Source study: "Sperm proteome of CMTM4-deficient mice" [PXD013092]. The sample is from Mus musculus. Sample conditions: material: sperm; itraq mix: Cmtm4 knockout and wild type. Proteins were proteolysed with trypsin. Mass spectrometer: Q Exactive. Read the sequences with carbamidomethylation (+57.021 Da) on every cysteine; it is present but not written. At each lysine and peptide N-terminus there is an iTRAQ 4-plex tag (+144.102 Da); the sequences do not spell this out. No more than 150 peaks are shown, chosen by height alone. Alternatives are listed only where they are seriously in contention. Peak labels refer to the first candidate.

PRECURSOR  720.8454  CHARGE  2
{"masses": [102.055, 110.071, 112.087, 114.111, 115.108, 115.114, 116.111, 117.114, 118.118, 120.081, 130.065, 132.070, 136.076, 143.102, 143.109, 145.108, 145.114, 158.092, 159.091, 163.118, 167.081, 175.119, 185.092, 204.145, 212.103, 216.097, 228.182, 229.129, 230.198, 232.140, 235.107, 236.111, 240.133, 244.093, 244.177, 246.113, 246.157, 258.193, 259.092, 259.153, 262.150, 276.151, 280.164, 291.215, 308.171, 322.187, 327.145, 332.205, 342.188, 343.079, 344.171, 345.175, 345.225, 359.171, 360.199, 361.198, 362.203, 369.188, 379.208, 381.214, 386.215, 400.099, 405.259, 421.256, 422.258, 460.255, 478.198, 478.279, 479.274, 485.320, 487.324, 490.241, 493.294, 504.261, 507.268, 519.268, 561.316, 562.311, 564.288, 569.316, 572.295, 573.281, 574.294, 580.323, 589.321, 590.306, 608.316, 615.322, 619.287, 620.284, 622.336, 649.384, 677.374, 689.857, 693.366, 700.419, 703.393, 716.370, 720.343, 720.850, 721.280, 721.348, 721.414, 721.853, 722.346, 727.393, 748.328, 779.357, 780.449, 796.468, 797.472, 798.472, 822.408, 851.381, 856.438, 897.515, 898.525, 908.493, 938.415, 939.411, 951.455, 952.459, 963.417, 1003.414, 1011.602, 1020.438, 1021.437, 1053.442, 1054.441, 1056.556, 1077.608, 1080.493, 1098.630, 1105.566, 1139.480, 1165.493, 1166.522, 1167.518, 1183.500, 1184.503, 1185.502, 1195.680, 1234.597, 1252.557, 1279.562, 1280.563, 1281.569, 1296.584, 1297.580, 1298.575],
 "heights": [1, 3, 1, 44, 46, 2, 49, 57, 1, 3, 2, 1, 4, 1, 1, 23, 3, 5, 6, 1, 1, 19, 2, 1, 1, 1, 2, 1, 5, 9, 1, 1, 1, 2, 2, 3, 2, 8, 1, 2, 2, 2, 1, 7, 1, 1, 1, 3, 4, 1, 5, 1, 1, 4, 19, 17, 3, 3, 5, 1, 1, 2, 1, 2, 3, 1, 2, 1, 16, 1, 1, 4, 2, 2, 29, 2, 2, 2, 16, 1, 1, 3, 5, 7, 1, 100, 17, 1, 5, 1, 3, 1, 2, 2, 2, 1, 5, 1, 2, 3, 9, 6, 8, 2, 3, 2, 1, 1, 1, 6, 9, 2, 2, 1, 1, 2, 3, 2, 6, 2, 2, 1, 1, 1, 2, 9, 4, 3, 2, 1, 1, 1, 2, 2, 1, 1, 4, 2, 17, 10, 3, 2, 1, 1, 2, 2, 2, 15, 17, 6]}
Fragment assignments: 175.119 is y_1 +R, 361.198 is y_2 +W, 490.241 is y_3 +E, 619.287 is y_4 +E, 748.328 is y_5 +E, 963.417 is y_7 +TN, 1020.438 is y_8 +G, 1183.500 is y_9 +Y, 258.193 is b_1 +L, 421.256 is b_2 +Y, 478.279 is b_3 +G, 693.366 is b_5 +TN, 822.408 is b_6 +E, 951.455 is b_7 +E, 1080.493 is b_8 +E, 158.092 is y_1-NH3, 344.171 is y_2-NH3, 1003.414 is y_8-NH3, 1165.493 is y_9-H2O, 561.316 is b_4-H2O, 230.198 is a_1, 720.850 is parent²⁺, 102.055 is imm. E, 112.087 is imm. R-NH3, 136.076 is imm. Y, 159.091 is imm. W, 145.108 is tag ion, 114.111 is tag reporter, 115.108 is tag reporter, 115.114 is tag reporter, 116.111 is tag reporter, 117.114 is tag reporter, 118.118 is tag reporter+i, 345.175 is y_2-NH3+i, 362.203 is y_2+i, 952.459 is b_7+i, 1021.437 is y_8+i, 1184.503 is y_9+i, 1185.502 is y_9+2i
Best candidate: LYGTNEEEWR
Certainty: very high
Calculated mass: 1439.6803 Da
Backbone bonds with an ion: 8 of 9
Protein: Procathepsin L (Ctsl, P06797)
Taxon: Mus musculus
Neutral mass: 1439.676 Da
Order not shown by the fragments: T4-N5